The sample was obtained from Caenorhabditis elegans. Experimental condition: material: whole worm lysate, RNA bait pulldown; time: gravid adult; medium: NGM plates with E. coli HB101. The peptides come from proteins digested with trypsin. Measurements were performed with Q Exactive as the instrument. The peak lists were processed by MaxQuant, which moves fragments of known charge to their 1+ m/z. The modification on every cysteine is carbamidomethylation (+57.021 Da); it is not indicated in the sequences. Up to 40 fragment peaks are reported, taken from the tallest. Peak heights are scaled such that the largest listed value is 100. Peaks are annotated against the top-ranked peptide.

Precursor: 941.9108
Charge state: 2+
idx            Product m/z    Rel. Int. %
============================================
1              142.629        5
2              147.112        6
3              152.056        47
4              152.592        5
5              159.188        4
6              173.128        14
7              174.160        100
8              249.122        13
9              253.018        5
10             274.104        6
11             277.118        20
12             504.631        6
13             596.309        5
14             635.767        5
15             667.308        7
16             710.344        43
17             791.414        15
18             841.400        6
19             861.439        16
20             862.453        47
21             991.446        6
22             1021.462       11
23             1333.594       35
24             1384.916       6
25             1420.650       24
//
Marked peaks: 147.112 y1 +K | 596.309 y5 | 1021.462 y8 +FYD | 1333.594 y11 +PTN | 667.308 y11^2+ | 1420.650 y12 +S | 277.118 b2 +FE | 249.122 a2 | 274.104 internal-ADS
Suggested sequence: FEADSPTNFYDYTNAK (0.90)
Chemical formula: C85H115N19O30
Precursor error: +0.7 ppm
Explained intensity: 28%
Protein: DRBM domain-containing protein (stau-1, Q94239)
Location: 58-73
Species: Caenorhabditis elegans
Precursor neutral mass: 1881.807 Da